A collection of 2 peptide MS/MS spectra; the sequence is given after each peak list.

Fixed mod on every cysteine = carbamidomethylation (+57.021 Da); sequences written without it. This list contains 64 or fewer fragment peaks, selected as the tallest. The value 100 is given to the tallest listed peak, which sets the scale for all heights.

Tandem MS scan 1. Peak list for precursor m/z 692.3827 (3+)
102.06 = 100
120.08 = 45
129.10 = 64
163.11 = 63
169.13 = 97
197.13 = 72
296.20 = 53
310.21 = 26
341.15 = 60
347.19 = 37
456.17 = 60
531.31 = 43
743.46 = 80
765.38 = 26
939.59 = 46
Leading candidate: DPNEPVLLEEPVVLALAEK (prob. 0.90)
Matched intensity: 68%
Cleavages seen: 6 of 18
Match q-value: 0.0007
Fragment matches:
347.19	y3
531.31	y5
743.46	y7
939.59	y9
456.17	b4
765.38	b7
129.10	y1-H2O
296.20	int(PVV)
310.21	int(PVL)
341.15	int(PNE)
102.06	imm(E)

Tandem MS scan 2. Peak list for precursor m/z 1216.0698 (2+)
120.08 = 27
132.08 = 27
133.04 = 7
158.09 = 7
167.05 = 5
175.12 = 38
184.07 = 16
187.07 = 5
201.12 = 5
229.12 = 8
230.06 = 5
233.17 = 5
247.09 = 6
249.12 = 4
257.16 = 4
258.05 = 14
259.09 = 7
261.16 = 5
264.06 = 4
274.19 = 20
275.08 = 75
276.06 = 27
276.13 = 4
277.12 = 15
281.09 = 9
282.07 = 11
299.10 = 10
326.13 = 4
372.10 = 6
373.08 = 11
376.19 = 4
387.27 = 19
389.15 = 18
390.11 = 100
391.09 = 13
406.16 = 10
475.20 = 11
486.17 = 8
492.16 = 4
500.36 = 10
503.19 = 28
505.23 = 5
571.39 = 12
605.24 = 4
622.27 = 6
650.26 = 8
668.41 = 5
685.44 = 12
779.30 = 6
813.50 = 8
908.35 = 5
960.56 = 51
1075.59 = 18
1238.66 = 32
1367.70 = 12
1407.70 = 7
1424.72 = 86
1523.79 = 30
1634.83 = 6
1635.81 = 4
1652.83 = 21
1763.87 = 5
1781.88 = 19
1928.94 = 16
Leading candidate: NCDLFEEVGEYDFQNALIVR (prob. 0.99)
Matched intensity: 89%
Cleavages seen: 18 of 19
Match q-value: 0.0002
Organism: Equus caballus
Fragment matches:
175.12	y1
274.19	y2
387.27	y3
500.36	y4
571.39	y5
685.44	y6
813.50	y7
960.56	y8
1075.59	y9
1238.66	y10
1367.70	y11
1424.72	y12
1523.79	y13
1652.83	y14
1781.88	y15
1928.94	y16
275.08	b2
390.11	b3
503.19	b4
650.26	b5
779.30	b6
908.35	b7
158.09	y1-NH3
257.16	y2-NH3
668.41	y6-NH3
1407.70	y12-NH3
1634.83	y14-H2O
1635.81	y14-NH3
1763.87	y15-H2O
258.05	b2-NH3
372.10	b3-H2O
373.08	b3-NH3
486.17	b4-NH3
247.09	a2
475.20	a4
622.27	a5
187.07	int(GE)
201.12	int(DL-CO)
229.12	int(DL)
233.17	int(LF-CO)
249.12	int(FE-CO)
259.09	int(EE)
261.16	int(LF)
276.06	int(CD)
276.13	int(FQ)
277.12	int(FE)
376.19	int(DLF)
389.15	int(CDL)
406.16	int(FEE)
505.23	int(DLFE)
120.08	imm(F)
133.04	imm(C(cam))

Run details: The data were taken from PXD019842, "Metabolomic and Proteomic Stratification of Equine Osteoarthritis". Sample: Equus caballus. Synovial fluid treated with hyaluronidase and filtered; native or ProteoMiner-depleted; trypsin (plus Lys-C for depleted) digestion; nanoLC Q Exactive, 60, 90 or 120 min gradients. Protease for the digest: trypsin. Acquisition instrument: Q Exactive.